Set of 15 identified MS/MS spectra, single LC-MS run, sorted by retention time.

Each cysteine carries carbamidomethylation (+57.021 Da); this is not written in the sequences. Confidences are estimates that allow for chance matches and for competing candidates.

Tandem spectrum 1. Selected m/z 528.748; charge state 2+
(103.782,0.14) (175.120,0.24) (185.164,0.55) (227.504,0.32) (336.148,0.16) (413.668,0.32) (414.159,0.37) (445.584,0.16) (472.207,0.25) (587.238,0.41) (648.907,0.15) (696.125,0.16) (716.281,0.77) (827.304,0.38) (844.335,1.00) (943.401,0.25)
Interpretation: IVQECHDR (confident)
Labelled peaks: y6 at 844.335, y5 at 716.281, a2 at 185.164, y4 at 587.238, y6-NH3 at 827.304, y6-NH3++ at 414.159, y6-H2O++ at 413.668, y7 at 943.401, y7++ at 472.207, y1 at 175.120

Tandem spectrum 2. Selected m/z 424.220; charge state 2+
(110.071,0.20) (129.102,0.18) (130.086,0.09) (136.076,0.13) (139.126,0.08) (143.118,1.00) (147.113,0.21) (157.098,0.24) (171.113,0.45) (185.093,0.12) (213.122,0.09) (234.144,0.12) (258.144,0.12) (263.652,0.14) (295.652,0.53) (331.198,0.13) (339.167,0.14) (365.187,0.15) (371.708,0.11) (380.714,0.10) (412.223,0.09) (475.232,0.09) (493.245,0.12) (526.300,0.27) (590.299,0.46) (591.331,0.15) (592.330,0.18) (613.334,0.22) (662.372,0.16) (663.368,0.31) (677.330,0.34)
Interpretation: GLSPQM[Oxidation]AK (confident)
Labelled peaks: a2 at 143.118, y5++ at 295.652, y5 at 590.299, b2 at 171.113, y6 at 677.330, y5-CH4SO at 526.300, SP-CO internal at 157.098, y6-CH4SO at 613.334, y1 at 147.113, y1-H2O at 129.102, y3 at 365.187, y5-CH4SO++ at 263.652, y6++ at 339.167, b3 at 258.144, y4 at 493.245, SP internal at 185.093, y1-NH3 at 130.086, y4-H2O at 475.232

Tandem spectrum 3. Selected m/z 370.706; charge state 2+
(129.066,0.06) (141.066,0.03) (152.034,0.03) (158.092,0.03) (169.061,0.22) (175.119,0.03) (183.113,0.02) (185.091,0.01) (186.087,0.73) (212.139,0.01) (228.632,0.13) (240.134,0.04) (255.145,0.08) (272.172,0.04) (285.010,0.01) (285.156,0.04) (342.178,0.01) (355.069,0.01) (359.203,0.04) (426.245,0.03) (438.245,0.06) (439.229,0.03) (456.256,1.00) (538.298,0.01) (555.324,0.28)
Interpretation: GQVPSPR (confident)
Labelled peaks: y4 at 456.256, b2 at 186.087, y5 at 555.324, b2-NH3 at 169.061, y4++ at 228.632, y2-NH3 at 255.145, y4-H2O at 438.245, y3 at 359.203, y2 at 272.172, b3 at 285.156, a2 at 158.092, y1 at 175.119, y4-NH3 at 439.229, y3-NH3 at 342.178, PS internal at 185.091, y5-NH3 at 538.298

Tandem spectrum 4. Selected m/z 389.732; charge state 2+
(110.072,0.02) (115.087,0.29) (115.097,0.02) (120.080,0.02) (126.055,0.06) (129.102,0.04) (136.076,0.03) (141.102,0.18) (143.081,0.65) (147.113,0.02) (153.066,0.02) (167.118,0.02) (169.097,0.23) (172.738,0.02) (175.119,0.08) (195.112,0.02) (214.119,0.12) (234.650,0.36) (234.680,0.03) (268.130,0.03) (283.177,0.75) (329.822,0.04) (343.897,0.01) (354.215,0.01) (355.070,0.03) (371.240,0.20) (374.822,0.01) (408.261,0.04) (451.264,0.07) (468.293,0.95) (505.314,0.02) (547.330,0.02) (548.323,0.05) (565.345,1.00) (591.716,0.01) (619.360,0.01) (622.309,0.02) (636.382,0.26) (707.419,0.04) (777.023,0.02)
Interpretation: AAAPPPVR (confident)
Labelled peaks: y5 at 565.345, y4 at 468.293, y5++ at 283.177, b2 at 143.081, y4++ at 234.650, a2 at 115.087, y6 at 636.382, AP internal at 169.097, y3 at 371.240, AP-CO internal at 141.102, b3 at 214.119, y1 at 175.119, y4-NH3 at 451.264, y5-NH3 at 548.323, y7 at 707.419, PP internal at 195.112, PP-CO internal at 167.118, y7++ at 354.215, y6-NH3 at 619.360

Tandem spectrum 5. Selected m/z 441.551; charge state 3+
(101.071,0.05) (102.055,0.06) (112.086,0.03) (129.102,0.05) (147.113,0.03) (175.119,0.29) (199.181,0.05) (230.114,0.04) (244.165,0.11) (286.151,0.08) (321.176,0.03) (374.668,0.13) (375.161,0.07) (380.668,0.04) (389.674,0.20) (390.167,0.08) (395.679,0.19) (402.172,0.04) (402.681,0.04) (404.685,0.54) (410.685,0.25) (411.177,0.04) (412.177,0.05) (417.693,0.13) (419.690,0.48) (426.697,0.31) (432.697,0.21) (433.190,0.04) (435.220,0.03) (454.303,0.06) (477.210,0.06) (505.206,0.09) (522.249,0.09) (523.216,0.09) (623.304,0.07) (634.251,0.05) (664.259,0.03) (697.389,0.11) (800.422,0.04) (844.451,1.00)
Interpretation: ILQESETSNSSK (probable)
Labelled peaks: y5 at 522.249, y6 at 623.304, E immonium at 102.055, a2 at 199.181, y1-H2O at 129.102, Q immonium at 101.071, y8-H2O++ at 411.177, y3 at 321.176, y1 at 147.113, y4 at 435.220

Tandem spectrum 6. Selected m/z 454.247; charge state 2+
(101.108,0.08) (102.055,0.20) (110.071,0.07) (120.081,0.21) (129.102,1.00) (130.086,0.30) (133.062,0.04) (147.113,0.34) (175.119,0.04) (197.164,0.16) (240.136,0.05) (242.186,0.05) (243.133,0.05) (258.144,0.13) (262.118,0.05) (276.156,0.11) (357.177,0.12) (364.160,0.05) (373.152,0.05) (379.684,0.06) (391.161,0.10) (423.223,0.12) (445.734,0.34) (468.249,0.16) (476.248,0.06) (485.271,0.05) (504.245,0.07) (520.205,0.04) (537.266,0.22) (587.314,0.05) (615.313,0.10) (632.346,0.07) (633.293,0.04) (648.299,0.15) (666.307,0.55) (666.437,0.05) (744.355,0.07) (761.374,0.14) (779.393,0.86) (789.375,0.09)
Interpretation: KLENFEK (confident)
Labelled peaks: y1-H2O at 129.102, y6 at 779.393, y5 at 666.307, parent-NH3++ at 445.734, y1 at 147.113, y1-NH3 at 130.086, y4 at 537.266, F immonium at 120.081, E immonium at 102.055, b4-NH3 at 468.249, y5-H2O at 648.299, y2-H2O at 258.144, y3 at 423.223, LEN internal at 357.177, y2 at 276.156, b5-NH3 at 615.313, ENF internal at 391.161, a1 at 101.108, b5 at 632.346, b6-NH3 at 744.355, LENF internal at 504.245, b2 at 242.186, LE internal at 243.133, ENF-H2O internal at 373.152, NF internal at 262.118, b4 at 485.271, ENFE internal at 520.205

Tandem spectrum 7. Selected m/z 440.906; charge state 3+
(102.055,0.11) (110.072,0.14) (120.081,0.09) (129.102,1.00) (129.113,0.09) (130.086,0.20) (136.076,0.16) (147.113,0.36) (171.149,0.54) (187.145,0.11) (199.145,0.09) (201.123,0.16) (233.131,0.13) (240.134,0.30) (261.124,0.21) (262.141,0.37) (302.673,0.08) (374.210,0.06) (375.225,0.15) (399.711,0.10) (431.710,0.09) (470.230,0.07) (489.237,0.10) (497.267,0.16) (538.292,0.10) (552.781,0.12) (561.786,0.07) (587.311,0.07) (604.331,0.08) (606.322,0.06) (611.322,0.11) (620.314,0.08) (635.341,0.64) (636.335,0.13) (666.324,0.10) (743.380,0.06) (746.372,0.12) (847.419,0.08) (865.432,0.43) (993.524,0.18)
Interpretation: VVEKTEPYIDK (confident)
Labelled peaks: y1-H2O at 129.102, y5 at 635.341, a2 at 171.149, y7 at 865.432, y2 at 262.141, y1 at 147.113, PY internal at 261.124, y1-NH3 at 130.086, y8 at 993.524, Y immonium at 136.076, y8++ at 497.267, y3 at 375.225, PY-CO internal at 233.131, y9-H2O++ at 552.781, y6-H2O at 746.372, E immonium at 102.055, y10++ at 611.322, y4 at 538.292, PYID internal at 489.237, b2 at 199.145, y7-H2O at 847.419, y9++ at 561.786, PYI internal at 374.210

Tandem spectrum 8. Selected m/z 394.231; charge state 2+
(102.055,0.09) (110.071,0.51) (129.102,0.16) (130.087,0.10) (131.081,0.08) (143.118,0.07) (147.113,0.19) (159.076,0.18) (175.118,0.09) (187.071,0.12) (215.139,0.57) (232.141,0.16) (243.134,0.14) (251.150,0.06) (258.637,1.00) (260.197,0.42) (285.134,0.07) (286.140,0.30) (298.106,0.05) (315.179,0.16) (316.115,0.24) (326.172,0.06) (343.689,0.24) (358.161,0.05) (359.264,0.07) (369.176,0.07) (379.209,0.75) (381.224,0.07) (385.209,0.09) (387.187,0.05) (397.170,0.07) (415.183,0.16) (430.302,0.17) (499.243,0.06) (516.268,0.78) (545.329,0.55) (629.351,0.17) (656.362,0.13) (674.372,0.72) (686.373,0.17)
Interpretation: LEDAVLK (confident)
Labelled peaks: y6 at 674.372, a2 at 215.139, y5 at 545.329, y2 at 260.197, DAV internal at 286.140, EDA internal at 316.115, y1 at 147.113, y4 at 430.302, EDAV internal at 415.183, y1-H2O at 129.102, b2 at 243.134, y6-H2O at 656.362, y1-NH3 at 130.087, E immonium at 102.055, y3 at 359.264, EDA-H2O internal at 298.106, b3 at 358.161
Probably mixed in: TGLHFGR, charge 2, m/z 394.21; its peaks: b2 at 159.076, y1 at 175.118, y2 at 232.141, y3 at 379.209, y4 at 516.268, y5 at 629.351, y6 at 686.373

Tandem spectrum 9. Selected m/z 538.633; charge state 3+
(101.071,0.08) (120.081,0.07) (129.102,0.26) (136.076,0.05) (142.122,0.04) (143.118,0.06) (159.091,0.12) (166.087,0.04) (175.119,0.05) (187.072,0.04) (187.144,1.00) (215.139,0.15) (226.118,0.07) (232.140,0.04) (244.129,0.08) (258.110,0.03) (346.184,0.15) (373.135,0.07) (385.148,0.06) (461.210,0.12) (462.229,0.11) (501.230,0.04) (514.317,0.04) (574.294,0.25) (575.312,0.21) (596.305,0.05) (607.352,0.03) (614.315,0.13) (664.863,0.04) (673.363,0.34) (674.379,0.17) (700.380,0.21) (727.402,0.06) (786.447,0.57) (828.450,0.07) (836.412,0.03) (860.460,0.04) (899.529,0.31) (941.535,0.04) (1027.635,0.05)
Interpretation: TIADADKIIVLDNGR (confident)
Labelled peaks: a2 at 187.144, y7 at 786.447, y6 at 673.363, y8 at 899.529, y5 at 574.294, y13++ at 700.380, y3 at 346.184, b2 at 215.139, y4 at 461.210, DK internal at 244.129, ADAD internal at 373.135, b8 at 828.450, y1 at 175.119, y9 at 1027.635, AD internal at 187.072, y9++ at 514.317, y2 at 232.140, b9 at 941.535, y12++ at 664.863, y11++ at 607.352, ADA internal at 258.110

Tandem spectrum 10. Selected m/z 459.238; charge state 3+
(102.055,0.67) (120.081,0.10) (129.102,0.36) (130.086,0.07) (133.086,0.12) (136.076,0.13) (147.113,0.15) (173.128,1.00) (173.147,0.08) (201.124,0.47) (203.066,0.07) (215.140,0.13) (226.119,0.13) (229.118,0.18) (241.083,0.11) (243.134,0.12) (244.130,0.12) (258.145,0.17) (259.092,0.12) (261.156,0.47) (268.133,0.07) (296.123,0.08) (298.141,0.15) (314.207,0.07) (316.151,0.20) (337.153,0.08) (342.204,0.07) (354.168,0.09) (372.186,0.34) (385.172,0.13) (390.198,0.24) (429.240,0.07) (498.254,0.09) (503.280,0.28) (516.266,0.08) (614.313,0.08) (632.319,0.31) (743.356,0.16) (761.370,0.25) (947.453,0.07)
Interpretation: SILDSVEEIENK (confident)
Labelled peaks: a2 at 173.128, E immonium at 102.055, b2 at 201.124, y2 at 261.156, y1-H2O at 129.102, y3-H2O at 372.186, y5 at 632.319, y4 at 503.280, y6 at 761.370, y3 at 390.198, LDS internal at 316.151, LD internal at 229.118, y6-H2O at 743.356, LDS-H2O internal at 298.141, y1 at 147.113, EI-CO internal at 215.140, y2-NH3 at 244.130, EI internal at 243.134, EE internal at 259.092, EE-H2O internal at 241.083, b5-H2O at 498.254, b5 at 516.266, y5-H2O at 614.313, DS internal at 203.066, b3 at 314.207, b4 at 429.240, ILD internal at 342.204, y1-NH3 at 130.086, y8 at 947.453

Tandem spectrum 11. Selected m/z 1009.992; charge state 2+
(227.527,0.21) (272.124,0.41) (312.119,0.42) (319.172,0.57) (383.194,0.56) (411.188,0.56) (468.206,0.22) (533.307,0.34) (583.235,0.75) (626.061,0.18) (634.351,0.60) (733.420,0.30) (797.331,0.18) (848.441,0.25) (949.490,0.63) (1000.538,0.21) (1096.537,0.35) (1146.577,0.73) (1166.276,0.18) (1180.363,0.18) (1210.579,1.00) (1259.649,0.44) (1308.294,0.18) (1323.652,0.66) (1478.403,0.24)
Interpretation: [Gln->pyro-Glu]-QAEVGDILNM[Oxidation]TDVTTLGSR (confident)
Labelled peaks: y11 at 1210.579, b6 at 583.235, y11-CH4SO at 1146.577, y12 at 1323.652, y9 at 949.490, y6 at 634.351, y3 at 319.172, b4 at 411.188, a4 at 383.194, b3 at 312.119, VGD internal at 272.124, y10 at 1096.537, y5 at 533.307, y7 at 733.420, y8 at 848.441, b5 at 468.206

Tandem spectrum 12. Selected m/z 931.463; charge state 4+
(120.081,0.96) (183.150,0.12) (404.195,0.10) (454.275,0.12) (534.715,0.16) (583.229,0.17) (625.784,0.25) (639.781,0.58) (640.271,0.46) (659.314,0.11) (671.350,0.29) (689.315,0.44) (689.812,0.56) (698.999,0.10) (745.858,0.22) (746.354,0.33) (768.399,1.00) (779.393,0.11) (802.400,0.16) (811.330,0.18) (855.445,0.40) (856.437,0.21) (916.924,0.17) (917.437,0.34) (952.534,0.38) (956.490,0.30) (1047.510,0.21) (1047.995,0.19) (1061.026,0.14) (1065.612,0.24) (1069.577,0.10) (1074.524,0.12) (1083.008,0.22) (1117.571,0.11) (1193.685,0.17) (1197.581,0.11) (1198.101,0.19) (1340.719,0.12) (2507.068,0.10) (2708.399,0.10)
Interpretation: [Acetyl]-SADHSRDPCPIVILNDFGGAFAM[Oxidation]GAIGGVVWHGIK (probable)
Labelled peaks: F immonium at 120.081, b11++ at 639.781, b12++ isotope at 689.812, b12++ at 689.315, y9 at 952.534, b13++ isotope at 746.354, y10 at 1065.612, b20++ at 1083.008, b13++ at 745.858, b7 at 811.330, b10++ at 583.229, b16++ at 916.924, y12 at 1193.685, b9++ at 534.715, b14++ at 802.400, y13 at 1340.719, y4 at 454.275

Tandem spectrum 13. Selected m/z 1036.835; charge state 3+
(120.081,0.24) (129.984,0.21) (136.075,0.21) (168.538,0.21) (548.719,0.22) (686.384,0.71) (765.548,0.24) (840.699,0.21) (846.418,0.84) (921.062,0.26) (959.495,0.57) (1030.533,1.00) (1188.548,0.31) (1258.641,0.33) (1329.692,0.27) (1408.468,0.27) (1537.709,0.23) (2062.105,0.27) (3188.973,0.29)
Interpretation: YKNSVYM[Oxidation]GSAAMAEFLADIALCPLEATR (probable); YKNSVYMGSAAM[Oxidation]AEFLADIALCPLEATR (unlikely)
The peaks do not settle the modification site.
Labelled peaks (first sequence): y9 at 1030.533, y7 at 846.418, y6 at 686.384, y8 at 959.495, y11 at 1258.641, b11 at 1188.548, y12 at 1329.692, F immonium at 120.081, Y immonium at 136.075

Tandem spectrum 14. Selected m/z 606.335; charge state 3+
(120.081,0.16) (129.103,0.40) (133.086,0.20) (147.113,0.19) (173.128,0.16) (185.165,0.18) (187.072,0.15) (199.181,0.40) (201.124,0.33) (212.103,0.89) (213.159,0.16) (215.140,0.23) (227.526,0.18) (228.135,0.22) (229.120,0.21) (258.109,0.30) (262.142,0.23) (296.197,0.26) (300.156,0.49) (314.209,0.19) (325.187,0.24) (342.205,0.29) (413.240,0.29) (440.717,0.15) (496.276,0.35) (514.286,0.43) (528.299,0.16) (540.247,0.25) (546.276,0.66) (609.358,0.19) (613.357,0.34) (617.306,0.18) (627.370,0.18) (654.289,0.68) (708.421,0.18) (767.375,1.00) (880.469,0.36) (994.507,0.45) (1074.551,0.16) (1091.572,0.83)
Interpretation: VTLVEALPNILNMFDK (confident)
Labelled peaks: y6 at 767.375, PN internal at 212.103, y9 at 1091.572, y5 at 654.289, y9++ at 546.276, VEA internal at 300.156, y8 at 994.507, y1-H2O at 129.103, y7 at 880.469, b6 at 613.357, b2 at 201.124, LVE internal at 342.205, LVEA internal at 413.240, b3-H2O at 296.197, y4 at 540.247, LPN internal at 325.187, y2 at 262.142, TL internal at 215.140, NI internal at 228.135, VE internal at 229.120, y1 at 147.113, b3 at 314.209, LV-CO internal at 185.165, b7-H2O at 708.421, LV internal at 213.159, a2 at 173.128, F immonium at 120.081

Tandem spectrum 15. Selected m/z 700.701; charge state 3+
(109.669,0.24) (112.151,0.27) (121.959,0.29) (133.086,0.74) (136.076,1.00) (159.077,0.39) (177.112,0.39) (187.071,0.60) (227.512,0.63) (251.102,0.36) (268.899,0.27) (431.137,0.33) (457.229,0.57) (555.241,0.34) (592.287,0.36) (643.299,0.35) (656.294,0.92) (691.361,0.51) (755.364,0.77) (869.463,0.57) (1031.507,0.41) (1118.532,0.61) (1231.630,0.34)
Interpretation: DAIDVELIISYLVTSSM[Oxidation]SK (probable)
Labelled peaks: Y immonium at 136.076, y6 at 656.294, y7 at 755.364, y10 at 1118.532, b2 at 187.071, b8 at 869.463, IDVE internal at 457.229, y7-CH4SO at 691.361, y9 at 1031.507, a2 at 159.077, SY internal at 251.102, b6 at 643.299, y5 at 555.241, y11 at 1231.630

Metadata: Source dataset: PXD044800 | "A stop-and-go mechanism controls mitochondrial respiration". The biological material was derived from Saccharomyces cerevisiae. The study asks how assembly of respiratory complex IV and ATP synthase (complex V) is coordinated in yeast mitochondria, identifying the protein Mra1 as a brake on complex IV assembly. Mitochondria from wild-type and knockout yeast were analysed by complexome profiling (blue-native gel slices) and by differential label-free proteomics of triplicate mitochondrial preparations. Conditions of this sample: material: mitochondria. The peptides result from digestion with trypsin. Spectra from Orbitrap Exploris 480.